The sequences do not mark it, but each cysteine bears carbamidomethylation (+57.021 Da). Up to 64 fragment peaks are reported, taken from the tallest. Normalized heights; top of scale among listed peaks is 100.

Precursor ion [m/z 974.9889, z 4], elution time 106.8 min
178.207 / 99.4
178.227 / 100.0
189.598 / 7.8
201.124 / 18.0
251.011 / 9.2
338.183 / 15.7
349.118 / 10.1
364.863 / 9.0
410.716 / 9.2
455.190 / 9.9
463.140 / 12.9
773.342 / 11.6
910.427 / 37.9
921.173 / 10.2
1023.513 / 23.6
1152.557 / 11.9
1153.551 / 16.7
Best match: none found
Observed mass: 3895.926 Da

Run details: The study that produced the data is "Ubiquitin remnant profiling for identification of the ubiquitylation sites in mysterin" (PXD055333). The sample is from Homo sapiens. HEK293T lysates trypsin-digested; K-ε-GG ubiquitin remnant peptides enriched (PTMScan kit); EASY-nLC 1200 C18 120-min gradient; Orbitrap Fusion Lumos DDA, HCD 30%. The sample: strain: HEK293T; material: cells; genotype: mysterin wild type overexpression; extract: K-ε-GG ubiquitin remnant peptide enrichment. The digesting enzyme was trypsin. The instrument in this experiment was Orbitrap Fusion Lumos; ions were fragmented by HCD.